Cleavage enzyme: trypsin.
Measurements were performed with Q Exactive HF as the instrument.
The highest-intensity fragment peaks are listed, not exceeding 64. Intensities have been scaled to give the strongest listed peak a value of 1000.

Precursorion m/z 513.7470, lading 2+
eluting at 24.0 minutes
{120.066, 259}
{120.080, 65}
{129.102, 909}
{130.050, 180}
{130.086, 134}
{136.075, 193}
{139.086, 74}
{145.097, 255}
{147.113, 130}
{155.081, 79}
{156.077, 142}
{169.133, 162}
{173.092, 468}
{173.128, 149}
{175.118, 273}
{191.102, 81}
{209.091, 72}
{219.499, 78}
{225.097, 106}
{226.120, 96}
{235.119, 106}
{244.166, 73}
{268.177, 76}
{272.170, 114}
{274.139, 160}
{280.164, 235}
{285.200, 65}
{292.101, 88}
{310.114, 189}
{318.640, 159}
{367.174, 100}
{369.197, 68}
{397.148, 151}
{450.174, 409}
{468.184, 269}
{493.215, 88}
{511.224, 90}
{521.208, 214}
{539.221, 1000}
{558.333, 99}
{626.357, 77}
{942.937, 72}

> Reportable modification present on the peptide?
Modifications to report: none.

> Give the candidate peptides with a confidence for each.
DGHSAAPVTAT 0.99

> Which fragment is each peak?
120.07 = y(1), 173.09 = y(2)-H2O, 191.10 = y(2), 225.10 = internal HS, 274.14 = y(3)-H2O, 292.10 = b(3)-H2O, 310.11 = b(3), 318.64 = b(7)^2, 367.17 = internal HSAA, 397.15 = b(4), 450.17 = b(5)-H2O, 468.18 = b(5), 511.22 = a(6), 521.21 = b(6)-H2O, 539.22 = b(6)

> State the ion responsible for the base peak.
The peak at m/z 539.221 is b(6): the first 6 residues (DGHSAA), charge 1+.

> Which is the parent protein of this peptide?
MARVEL domain-containing protein (CNMCM8927_008690, A0AAN5YLQ7, Aspergillus lentulus), residues 152 to 162.